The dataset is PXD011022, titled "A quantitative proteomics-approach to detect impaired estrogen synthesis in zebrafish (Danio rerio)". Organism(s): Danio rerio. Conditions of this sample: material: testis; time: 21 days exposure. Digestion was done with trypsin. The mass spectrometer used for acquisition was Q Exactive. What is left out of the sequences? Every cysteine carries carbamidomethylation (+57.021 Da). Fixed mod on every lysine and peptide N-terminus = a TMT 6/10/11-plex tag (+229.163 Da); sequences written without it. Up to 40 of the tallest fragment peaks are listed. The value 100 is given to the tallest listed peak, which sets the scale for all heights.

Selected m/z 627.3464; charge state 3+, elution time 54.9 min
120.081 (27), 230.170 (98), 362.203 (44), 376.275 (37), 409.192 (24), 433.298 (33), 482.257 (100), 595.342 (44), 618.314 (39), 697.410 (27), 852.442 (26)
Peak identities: 376.275 = y_1 +K, 433.298 = y_2 +G, 697.410 = y_4 +TY, 482.257 = b_2 +DH, 595.342 = b_3 +I, 362.203 = b_4(2+) +Q, 852.442 = b_5 +E, 120.081 = immonium F, 230.170 = tag ion
Peptide call: DHIQEIFATYGK (high, 99%)
Modified residues: only the fixed ones; Calculated monoisotopic mass: 1879.0245 Da; Intensity explained: 87%; Bond coverage: 7 of 11; Source protein: RNA-binding protein with serine-rich domain 1 (rnps1, Q6PG31); Species: Danio rerio; Measured neutral mass: 1879.017 Da; Order taken from the database: D1-H2, I6-A8, T9-Y10